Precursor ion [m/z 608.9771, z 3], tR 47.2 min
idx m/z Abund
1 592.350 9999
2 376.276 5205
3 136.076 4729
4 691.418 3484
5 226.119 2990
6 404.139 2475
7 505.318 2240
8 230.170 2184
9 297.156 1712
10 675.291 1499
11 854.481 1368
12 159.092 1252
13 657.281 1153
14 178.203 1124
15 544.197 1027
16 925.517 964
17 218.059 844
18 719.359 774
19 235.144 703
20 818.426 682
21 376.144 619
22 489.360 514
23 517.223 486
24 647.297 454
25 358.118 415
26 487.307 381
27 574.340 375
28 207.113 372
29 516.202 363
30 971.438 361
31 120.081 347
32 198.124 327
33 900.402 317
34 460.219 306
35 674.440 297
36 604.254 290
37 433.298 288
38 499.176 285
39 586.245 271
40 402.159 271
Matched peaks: 376.276 [y1] | 505.318 [y2] | 592.350 [y3] | 691.418 [y4] | 854.481 [y5] | 925.517 [y6] | 218.059 [b2] | 404.139 [b3] | 517.223 [b4] | 604.254 [b5] | 675.291 [b6] | 900.402 [b8] | 971.438 [b9] | 487.307 [y2-H2O] | 574.340 [y3-H2O] | 586.245 [b5-H2O] | 657.281 [b6-H2O] | 376.144 [a3] | 647.297 [a6] | 198.124 [internal PQ-CO] | 226.119 [internal PQ] | 297.156 [internal APQ] | 460.219 [internal PQAY] | 136.076 [Y immonium] | 159.092 [W immonium] | 230.170 [whole tag]
Potential peptides:
1. C(cam)GWLSAPQAYVSEK(tmt), probability 99%
Modifications: carbamidomethylation on C1 and a TMT 6/10/11-plex tag on K14
Monoisotopic mass: 1823.9079 Da
Error: +0.9 ppm
Cleavages seen: 11 of 13
Precursor neutral mass: 1823.909 Da
Order not shown by the fragments: C1-G2, P7-Q8

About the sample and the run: The sample was taken from Mus musculus. Sample conditions: run type: fraction series; material: liver; genotype: Hlcs floxed; time: 24 h fasted; tmt mix: eGFP-injected control and iCre-injected Hlcs liver knockout; fraction: 1. Proteolysis was carried out with trypsin. Note that the data were acquired on Orbitrap Fusion Lumos with HCD fragmentation.